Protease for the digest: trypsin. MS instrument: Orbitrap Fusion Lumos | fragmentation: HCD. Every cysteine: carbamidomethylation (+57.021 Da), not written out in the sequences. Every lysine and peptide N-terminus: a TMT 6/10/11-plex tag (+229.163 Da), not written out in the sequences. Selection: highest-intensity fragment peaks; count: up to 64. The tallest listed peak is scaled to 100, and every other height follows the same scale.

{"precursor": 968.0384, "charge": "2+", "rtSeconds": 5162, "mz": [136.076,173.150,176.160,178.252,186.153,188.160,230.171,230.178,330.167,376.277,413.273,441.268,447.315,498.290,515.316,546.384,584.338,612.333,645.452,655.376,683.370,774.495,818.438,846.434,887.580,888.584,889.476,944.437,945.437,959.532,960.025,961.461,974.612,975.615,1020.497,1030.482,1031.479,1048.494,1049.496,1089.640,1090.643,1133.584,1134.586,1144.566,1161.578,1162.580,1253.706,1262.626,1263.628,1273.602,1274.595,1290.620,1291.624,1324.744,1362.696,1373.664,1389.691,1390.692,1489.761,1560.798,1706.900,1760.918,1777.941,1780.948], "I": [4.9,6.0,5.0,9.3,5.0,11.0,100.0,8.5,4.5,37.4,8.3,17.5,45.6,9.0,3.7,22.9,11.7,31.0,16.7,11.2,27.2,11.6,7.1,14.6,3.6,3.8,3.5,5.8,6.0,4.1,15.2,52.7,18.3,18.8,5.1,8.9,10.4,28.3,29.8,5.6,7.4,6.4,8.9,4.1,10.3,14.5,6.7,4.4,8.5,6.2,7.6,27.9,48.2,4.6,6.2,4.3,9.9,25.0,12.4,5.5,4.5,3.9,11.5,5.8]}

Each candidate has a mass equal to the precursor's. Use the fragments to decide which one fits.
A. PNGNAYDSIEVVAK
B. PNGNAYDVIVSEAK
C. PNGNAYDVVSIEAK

Candidate A.

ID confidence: 99%
Fragment annotation:
230.171 → cleaved tag
961.461 → b7
447.315 → y2
376.277 → y1
612.333 → b4
1049.496 → b8 isotope
1048.494 → b8
1290.620 → b10
683.370 → b5
546.384 → y3
975.615 → y7 isotope
974.612 → y7
441.268 → b2
645.452 → y4
846.434 → b6
1162.580 → b9 isotope
584.338 → a4
774.495 → y5
655.376 → a5
1031.479 → b8-18 isotope
1161.578 → b9
1389.691 → b11
498.290 → b3
1134.586 → a9 isotope
1030.482 → b8-18
413.273 → a2
1274.595 → b10-17 isotope
1090.643 → y8 isotope
818.438 → a6
1133.584 → a9
1273.602 → b10-17
945.437 → b7-17 isotope
944.437 → b7-17
1089.640 → y8
1020.497 → a8
136.076 → immonium Y
330.167 → internal SIE
1262.626 → a10
959.532 → precursor-17(2+)
888.584 → y6 isotope
887.580 → y6